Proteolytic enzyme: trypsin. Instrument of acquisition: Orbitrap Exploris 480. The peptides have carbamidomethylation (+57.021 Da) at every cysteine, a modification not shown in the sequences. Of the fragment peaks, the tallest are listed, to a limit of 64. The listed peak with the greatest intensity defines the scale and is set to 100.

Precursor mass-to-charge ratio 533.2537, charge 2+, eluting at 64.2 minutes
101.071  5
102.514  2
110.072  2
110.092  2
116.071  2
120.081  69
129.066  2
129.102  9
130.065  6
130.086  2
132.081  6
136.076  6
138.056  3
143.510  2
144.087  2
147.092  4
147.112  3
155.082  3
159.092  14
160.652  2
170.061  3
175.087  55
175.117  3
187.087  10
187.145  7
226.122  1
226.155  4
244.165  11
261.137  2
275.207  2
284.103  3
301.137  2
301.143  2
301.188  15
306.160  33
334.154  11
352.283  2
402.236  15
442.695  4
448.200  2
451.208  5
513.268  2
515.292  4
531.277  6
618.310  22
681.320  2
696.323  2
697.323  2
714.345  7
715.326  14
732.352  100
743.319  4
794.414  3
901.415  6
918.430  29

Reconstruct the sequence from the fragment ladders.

Since the precursor at m/z 533.2537 has charge 2+, its neutral mass is 1064.493 Da.

y series, C-terminal end first, starting from the mass of water plus a proton (19.018):
y1 147.112: +128.094 = K
y2 244.165: +97.053 = P
y3 301.188: +57.023 = G
y4 402.236: +101.048 = T
y5 531.277: +129.041 = E
y6 618.310: +87.033 = S
y7 732.352: +114.042 = N
y8 918.430: +186.078 = W
Subtract the last y ion from the whole peptide (MH+): 147.07 = F

b series, reading in from the N-terminus, initial value a proton (1.007):
b2 334.154: +333.147 = a gap that could be F + W
b3 448.200: +114.046 = N

The match is FWNSETGPK (calculated mass 1064.493 Da).

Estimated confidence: high
What each peak is: {"y1": 147.112, "y2": 244.165, "y3": 301.188, "y4": 402.236, "y5": 531.277, "y6": 618.310, "y7": 732.352, "y8": 918.430, "b2": 334.154, "b3": 448.200, "y1-H2O": 129.102, "y1-NH3": 130.086, "y2-H2O": 226.155, "y5-H2O": 513.268, "y6-NH3^2": 301.143, "y7-H2O": 714.345, "y7-NH3": 715.326, "y8-NH3": 901.415, "y8-NH3^2": 451.208, "a2": 306.160, "internal GP": 155.082, "immonium F": 120.081, "immonium W": 159.092}